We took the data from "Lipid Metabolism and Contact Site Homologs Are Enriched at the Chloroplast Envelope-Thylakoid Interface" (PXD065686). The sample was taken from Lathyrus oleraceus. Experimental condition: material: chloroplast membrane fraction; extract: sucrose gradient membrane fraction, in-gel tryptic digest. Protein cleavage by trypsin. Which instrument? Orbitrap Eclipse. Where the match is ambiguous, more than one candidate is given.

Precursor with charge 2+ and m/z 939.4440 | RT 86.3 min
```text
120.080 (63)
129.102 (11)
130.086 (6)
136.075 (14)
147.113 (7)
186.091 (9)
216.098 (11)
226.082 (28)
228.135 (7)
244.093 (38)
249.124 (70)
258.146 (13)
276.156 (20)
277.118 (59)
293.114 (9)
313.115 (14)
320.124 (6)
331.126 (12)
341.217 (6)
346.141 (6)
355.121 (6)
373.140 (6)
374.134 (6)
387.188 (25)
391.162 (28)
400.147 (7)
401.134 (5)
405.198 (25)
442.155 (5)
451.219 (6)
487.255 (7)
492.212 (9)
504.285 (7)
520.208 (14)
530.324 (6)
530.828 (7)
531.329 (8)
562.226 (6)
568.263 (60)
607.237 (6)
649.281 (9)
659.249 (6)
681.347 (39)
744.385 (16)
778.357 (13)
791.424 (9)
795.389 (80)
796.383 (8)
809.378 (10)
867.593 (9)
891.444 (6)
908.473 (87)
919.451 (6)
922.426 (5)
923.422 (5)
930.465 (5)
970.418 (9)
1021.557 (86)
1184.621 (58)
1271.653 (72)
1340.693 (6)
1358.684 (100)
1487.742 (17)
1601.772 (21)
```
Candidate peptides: {"FENESSYLLNLYEEK": "very strong, 99%"}
Precursor error: +0.2 ppm | Bond coverage: 13 of 14 | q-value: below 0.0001 | Organism: Pisum sativum | Order taken from the database: F1-E2
Interpreted peaks: Imm-F 120.080 | y1-18 129.102 | y1-17 130.086 | Imm-Y 136.075 | y1 147.113 | internal EN-28 216.098 | internal EN-18 226.082 | internal LN 228.135 | internal EN 244.093 | a2 249.124 | y2-18 258.146 | y2 276.156 | b2 277.118 | internal YE 293.114 | internal NES-18 313.115 | internal NES 331.126 | internal LLN 341.217 | b3-17 374.134 | y3-18 387.188 | b3 391.162 | y3 405.198 | internal SSYL 451.219 | a4 492.212 | internal YLLN 504.285 | b4 520.208 | y4 568.263 | b5 607.237 | y5 681.347 | y6-17 778.357 | y6 795.389 | y7-17 891.444 | y7 908.473 | b8 970.418 | y8 1021.557 | y9 1184.621 | y10 1271.653 | y11 1358.684 | y13 1601.772